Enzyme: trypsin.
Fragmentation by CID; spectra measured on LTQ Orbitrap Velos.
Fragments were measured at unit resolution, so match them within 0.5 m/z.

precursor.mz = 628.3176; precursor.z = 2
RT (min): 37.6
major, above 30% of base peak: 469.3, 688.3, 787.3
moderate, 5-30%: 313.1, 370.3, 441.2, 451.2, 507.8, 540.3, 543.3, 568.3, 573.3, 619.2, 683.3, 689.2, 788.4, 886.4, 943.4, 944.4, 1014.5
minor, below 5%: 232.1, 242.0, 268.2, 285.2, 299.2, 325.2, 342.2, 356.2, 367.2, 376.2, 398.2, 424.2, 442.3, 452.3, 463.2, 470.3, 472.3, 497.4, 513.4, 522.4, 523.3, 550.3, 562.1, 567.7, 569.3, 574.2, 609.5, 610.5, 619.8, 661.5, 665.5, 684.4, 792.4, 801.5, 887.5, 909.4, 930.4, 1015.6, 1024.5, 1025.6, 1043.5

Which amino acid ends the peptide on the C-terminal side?
R, that is, arginine.

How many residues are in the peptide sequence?
The peptide has 13 residues.

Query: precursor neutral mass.
1254.621 Da; that is (m/z − 1.00728) times 2.

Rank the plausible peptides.
1. GLAAGVVDPEDGR - 0.99

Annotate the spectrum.
232.1: y2
573.3: y5
688.3: y6
787.3: y7
886.4: y8
943.4: y9
1014.5: y10
507.8: y10++
543.3: y11++
242.0: b3
313.1: b4
370.3: b5
469.3: b6
568.3: b7
683.3: b8
1024.5: b11
463.2: y9-H2O++
451.2: b6-H2O
550.3: b7-H2O
285.2: a4
342.2: a5
441.2: a6
540.3: a7
452.3: b6-H2O M+1
470.3: b6 M+1
569.3: b7 M+1
574.2: y5 M+1
684.4: b8 M+1
689.2: y6 M+1
788.4: y7 M+1
887.5: y8 M+1
944.4: y9 M+1
1015.6: y10 M+1
1025.6: b11 M+1

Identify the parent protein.
IclR family transcriptional regulator (JK351_18275, A0A8T5C5C4), residues 202 to 214.

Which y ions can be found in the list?
y2, y5, y6, y7, y8, y9, y10 and y11.

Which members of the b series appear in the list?
b3, b4, b5, b6, b7, b8 and b11.

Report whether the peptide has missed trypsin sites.
There are none.